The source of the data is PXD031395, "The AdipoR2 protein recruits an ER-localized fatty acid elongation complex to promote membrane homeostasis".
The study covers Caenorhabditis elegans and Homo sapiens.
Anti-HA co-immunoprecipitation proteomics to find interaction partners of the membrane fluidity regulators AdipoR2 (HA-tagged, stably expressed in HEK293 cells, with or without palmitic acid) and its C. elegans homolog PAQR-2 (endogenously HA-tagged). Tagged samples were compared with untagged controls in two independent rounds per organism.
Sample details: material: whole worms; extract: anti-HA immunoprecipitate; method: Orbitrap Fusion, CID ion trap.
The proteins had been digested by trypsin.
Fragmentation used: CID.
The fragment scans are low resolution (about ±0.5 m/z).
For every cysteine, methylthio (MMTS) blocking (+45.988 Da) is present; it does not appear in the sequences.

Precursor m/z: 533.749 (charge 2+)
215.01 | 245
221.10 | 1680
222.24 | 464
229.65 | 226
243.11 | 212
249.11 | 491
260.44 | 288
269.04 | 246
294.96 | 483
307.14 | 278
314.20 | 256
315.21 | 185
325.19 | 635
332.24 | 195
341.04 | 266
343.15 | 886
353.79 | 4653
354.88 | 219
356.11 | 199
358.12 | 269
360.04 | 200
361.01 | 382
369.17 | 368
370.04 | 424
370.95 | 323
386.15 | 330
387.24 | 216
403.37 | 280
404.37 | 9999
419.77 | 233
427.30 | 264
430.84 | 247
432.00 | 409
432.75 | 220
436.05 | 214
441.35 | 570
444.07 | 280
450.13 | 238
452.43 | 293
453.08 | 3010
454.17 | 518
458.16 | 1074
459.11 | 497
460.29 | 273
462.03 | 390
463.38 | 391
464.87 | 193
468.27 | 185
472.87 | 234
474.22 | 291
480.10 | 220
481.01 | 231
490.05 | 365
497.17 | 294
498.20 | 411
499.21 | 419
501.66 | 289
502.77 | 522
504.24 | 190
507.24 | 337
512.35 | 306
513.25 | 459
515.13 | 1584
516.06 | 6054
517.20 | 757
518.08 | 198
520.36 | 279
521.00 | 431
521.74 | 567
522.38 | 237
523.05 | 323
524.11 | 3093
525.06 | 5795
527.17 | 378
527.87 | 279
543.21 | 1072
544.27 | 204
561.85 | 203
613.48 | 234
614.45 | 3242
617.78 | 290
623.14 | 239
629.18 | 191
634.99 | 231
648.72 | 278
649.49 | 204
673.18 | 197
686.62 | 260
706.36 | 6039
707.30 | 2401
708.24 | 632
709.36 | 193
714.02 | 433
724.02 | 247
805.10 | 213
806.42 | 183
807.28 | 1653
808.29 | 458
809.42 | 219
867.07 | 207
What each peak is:
prec-H2O++: 525.06
b6+: 614.45
y5+: 524.11
y4+: 453.08
b5+: 543.21
b3+: 343.15
b3-H2O+: 325.19
y4+ isotope: 454.17
y2+: 269.04
b2+: 215.01
b5+ isotope: 544.27
Proposed peptide: VDKTVAPSTC
Certainty: high
Other contenders: nothing close
Share of listed intensity explained: 24%
Bond coverage: 5 of 9
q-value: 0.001
Measured neutral mass: 1065.483 Da
Stretches of unproven order: V1-D2, T4-V5, P7-S8, T9-C10